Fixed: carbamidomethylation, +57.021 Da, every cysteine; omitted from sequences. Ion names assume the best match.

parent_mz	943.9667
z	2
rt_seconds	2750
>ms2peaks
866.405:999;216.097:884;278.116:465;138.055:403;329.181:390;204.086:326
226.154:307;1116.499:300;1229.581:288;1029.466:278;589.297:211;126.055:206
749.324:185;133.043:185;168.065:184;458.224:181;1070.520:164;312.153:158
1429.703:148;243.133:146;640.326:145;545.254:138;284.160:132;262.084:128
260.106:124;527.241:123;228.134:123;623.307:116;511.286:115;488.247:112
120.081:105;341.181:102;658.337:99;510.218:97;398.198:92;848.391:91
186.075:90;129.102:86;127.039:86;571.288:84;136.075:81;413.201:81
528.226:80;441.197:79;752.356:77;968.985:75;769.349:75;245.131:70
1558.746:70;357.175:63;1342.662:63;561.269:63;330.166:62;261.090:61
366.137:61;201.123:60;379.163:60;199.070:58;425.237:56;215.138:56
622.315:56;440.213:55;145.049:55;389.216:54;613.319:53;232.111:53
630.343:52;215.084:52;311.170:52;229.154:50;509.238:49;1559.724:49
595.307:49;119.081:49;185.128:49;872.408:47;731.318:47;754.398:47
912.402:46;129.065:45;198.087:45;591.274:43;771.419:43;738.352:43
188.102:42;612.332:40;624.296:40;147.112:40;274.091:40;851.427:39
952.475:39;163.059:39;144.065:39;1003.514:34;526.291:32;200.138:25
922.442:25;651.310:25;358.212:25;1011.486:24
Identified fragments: y2 (278.116) | y3 (379.163) | y6 (769.349) | y7 (866.405) | y8 (1029.466) | y9 (1116.499) | y10 (1229.581) | y11 (1342.662) | y12 (1429.703) | y13 (1558.746) | b2 (216.097) | b3 (329.181) | b4 (458.224) | b5 (545.254) | b6 (658.337) | b7 (771.419) | y2-H2O (260.106) | y7-H2O (848.391) | b2-H2O (198.087) | b2-NH3 (199.070) | b3-H2O (311.170) | b3-NH3 (312.153) | b4-H2O (440.213) | b4-NH3 (441.197) | b5-H2O (527.241) | b5-NH3 (528.226) | b6-H2O (640.326) | b7-NH3 (754.398) | b9-H2O (1003.514) | a2 (188.102) | a6 (630.343) | int. NL-CO (200.138) | int. SI (201.123) | int. LE-CO (215.138) | int. PK (226.154) | int. NL (228.134) | int. LE (243.133) | int. TC (262.084) | int. LES (330.166) | int. PKD (341.181) | int. NLE (357.175) | int. YPK (389.216) | int. PKDF (488.247) | int. PKDFT (589.297) | int. PKDFTC (749.324) | immonium F (120.081) | immonium C(cam) (133.043) | immonium Y (136.075)
Peptide: TNLESILSYPKDFTCV
Certainty: 0.99
Theoretical neutral mass: 1885.9132 Da | Error: +3.0 ppm | Organism: Homo sapiens | Order not shown by the fragments: T1-N2, K11-F13, C15-V16

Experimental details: Taxon: Homo sapiens. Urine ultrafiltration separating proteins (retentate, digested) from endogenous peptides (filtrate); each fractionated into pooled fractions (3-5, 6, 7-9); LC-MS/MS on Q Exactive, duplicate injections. Fragmentation type: HCD.